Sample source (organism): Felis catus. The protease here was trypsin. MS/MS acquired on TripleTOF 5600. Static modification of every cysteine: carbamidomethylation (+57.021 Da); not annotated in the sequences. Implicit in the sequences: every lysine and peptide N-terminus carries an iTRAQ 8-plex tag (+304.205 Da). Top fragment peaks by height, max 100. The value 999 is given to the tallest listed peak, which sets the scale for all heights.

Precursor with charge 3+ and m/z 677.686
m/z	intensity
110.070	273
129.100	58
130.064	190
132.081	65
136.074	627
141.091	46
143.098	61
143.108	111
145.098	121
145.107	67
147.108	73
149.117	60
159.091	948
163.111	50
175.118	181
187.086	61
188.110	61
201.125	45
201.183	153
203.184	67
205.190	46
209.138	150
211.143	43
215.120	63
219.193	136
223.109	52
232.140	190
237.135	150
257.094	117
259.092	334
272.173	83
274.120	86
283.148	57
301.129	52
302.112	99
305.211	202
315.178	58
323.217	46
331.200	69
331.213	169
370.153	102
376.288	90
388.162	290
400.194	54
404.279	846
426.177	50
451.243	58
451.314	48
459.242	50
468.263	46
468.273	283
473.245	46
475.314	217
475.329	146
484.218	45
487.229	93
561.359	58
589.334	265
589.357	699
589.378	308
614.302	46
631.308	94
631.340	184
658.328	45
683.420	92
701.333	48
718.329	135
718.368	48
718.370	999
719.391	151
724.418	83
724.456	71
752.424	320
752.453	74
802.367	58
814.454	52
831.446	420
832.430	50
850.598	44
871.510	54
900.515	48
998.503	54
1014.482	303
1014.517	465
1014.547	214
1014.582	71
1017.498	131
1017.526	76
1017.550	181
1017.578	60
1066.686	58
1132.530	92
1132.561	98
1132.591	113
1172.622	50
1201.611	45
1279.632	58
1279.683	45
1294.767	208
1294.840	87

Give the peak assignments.
175.118 (y1) | 232.140 (y2) | 331.213 (y3) | 468.263 (y4) | 631.340 (y5) | 718.368 (y6) | 831.446 (y7) | 1017.526 (y8) | 1132.561 (y9) | 1279.632 (y10) | 404.279 (b1) | 475.314 (b2) | 589.357 (b3) | 752.424 (b4) | 1014.517 (b6) | 451.243 (y4-NH3) | 614.302 (y5-NH3) | 701.333 (y6-NH3) | 631.308 (y10-H2O++) | 376.288 (a1) | 561.359 (a3) | 201.125 (internal-IS) | 209.138 (internal-HV-CO) | 237.135 (internal-HV) | 274.120 (internal-DW-CO) | 301.129 (internal-YH) | 302.112 (internal-DW) | 370.153 (internal-SYH-H2O) | 388.162 (internal-SYH) | 400.194 (internal-YHV) | 487.229 (internal-SYHV) | 110.070 (H immonium) | 136.074 (Y immonium) | 159.091 (W immonium) | 305.211 (cleaved tag)

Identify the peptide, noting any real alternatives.
VANYFDWISYHVGR, probability 0.99

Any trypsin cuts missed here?
None present.